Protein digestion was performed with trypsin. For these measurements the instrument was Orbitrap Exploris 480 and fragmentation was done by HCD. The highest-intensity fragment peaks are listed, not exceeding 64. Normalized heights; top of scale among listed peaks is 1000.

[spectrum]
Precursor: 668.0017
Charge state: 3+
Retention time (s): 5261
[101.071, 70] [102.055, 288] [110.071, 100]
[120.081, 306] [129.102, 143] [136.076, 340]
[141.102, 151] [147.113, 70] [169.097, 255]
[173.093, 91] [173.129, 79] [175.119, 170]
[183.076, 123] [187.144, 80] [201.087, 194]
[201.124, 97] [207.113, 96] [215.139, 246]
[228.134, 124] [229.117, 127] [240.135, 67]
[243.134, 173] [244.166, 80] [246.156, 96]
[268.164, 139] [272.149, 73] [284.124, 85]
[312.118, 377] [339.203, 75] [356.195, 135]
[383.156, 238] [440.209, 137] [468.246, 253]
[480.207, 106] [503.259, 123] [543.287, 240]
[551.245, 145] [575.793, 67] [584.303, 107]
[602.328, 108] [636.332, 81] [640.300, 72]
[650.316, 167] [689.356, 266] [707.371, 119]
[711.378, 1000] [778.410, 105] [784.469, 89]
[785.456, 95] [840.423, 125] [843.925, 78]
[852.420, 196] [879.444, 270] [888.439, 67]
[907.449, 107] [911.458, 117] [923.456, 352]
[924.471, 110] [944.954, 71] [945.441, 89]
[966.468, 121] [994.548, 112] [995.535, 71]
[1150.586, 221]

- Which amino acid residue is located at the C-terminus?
  R, that is, arginine.

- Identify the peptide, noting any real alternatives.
  LDLNQPNNGIAYSVEQAR (very high, 99%)

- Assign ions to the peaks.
  101.07 imm(Q), 102.06 imm(E), 136.08 imm(Y), 175.12 y1, 201.12 a2, 229.12 b2, 246.16 y2, 356.20 internal LNQ, 503.26 y4, 584.30 b5, 602.33 y5, 689.36 y6, 852.42 y7, 923.46 y8, 944.95 y17 2+, 966.47 b9, 1150.59 b11

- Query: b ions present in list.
  b2, b5, b9 and b11.

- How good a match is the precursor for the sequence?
  The calculated m/z is 668.0045, so the error is -4.1 ppm.

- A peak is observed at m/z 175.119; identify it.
  m/z 175.119 is identified as y1, representing the last residue (R), charge 1+.